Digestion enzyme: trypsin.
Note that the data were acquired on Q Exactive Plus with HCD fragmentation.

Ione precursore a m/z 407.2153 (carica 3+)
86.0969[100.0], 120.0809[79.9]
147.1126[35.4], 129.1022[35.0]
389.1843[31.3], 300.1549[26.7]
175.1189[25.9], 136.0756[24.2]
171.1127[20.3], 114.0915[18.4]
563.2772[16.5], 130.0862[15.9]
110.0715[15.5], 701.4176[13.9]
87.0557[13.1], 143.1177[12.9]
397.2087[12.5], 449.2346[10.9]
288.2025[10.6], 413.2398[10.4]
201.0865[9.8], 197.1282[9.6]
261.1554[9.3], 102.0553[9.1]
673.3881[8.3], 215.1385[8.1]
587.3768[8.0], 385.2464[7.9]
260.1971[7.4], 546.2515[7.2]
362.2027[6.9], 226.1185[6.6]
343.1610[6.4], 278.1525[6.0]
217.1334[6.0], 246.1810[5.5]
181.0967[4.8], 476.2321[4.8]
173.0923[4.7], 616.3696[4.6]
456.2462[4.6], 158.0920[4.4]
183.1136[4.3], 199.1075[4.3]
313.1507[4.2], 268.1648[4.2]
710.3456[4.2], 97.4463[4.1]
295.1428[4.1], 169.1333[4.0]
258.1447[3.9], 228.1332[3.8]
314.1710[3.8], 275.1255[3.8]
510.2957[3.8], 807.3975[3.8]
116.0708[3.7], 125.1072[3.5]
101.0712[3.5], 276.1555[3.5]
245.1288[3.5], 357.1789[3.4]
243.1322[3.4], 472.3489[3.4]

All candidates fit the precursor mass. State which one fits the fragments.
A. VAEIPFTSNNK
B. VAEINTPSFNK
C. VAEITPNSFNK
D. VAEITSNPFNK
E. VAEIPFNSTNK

Select E (VAEIPFNSTNK). Matched b and y ions per candidate: 9 for A, 6 for B, 6 for C, 6 for D and 11 for E.

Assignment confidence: almost certain, 99%
Fragment assignments:
86.0969  imm L/I
87.0557  imm N
102.0553  imm E
120.0809  imm F
129.1022  y1-H2O
130.0862  y1-NH3
143.1177  a2
147.1126  y1
171.1127  b2
173.0923  y3-NH3++
201.0865  internal AE
215.1385  internal EI-CO
217.1334  internal PF-CO
243.1322  internal EI
245.1288  internal PF
261.1554  y2
300.1549  b3
314.1710  internal AEI
362.2027  y3
385.2464  a4
413.2398  b4
449.2346  y4
510.2957  b5
546.2515  y5-NH3
563.2772  y5
710.3456  y6
807.3975  y7